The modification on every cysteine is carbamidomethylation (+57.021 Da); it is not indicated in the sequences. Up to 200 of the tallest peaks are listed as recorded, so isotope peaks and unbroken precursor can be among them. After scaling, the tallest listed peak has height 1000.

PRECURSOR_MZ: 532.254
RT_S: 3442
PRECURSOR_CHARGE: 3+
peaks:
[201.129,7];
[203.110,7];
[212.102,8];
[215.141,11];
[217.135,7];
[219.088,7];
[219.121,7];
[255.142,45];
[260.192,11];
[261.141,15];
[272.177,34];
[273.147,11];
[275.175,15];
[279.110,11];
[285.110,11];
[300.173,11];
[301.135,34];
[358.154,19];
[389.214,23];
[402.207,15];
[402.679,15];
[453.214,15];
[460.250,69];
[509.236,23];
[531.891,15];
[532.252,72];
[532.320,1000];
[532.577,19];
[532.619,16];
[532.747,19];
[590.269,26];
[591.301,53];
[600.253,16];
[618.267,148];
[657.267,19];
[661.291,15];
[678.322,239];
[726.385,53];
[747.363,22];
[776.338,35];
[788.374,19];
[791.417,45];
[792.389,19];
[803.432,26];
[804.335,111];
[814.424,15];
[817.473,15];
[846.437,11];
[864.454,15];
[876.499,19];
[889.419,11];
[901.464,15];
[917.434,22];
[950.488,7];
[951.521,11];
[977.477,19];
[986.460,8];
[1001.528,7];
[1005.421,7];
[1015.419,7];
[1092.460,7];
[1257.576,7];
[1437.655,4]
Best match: HYGPYWLSMANAGK [very high, 99%]
Modified residues: none | Elemental formula: C74H103N19O19S | Monoisotopic mass: 1593.7398 Da | Bonds covered: 9 of 13 | Taxon: Oncorhynchus mykiss | Residues the ladder does not order: H1-Y2, P4-Y5, A12-K14
Peak annotations: 272.177 WL-CO internal; 275.175 y3+; 300.173 WL internal; 301.135 b2+; 358.154 b3+; 389.214 y4+; 402.679 b6++; 460.250 y5+; 591.301 y6+; 600.253 b5-H2O+; 618.267 b5+; 661.291 y7-NH3+; 678.322 y7+; 791.417 y8+; 804.335 b6+; 917.434 b7+; 977.477 y9+; 986.460 b8-H2O+

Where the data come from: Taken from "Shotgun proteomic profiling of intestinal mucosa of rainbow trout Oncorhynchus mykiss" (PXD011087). Species sampled: Oncorhynchus mykiss. Posterior intestinal mucosa scraped, pooled from 3 fish, lysed in urea/thiourea/CHAPS buffer, FASP digestion with trypsin/Lys-C, iRT peptides spiked; microflow C18 LC on TripleTOF 5600+, information-dependent acquisition (Top-40) for library, SWATH for quantification. Recorded for this sample: material: posterior intestinal mucosa; treatment: Yersinia ruckeri biotype 2 (A7959-11) bath exposure; time: 3 days post exposure; extract: FASP tryptic digest. The proteins had been digested by trypsin. For these measurements the instrument was TripleTOF 5600.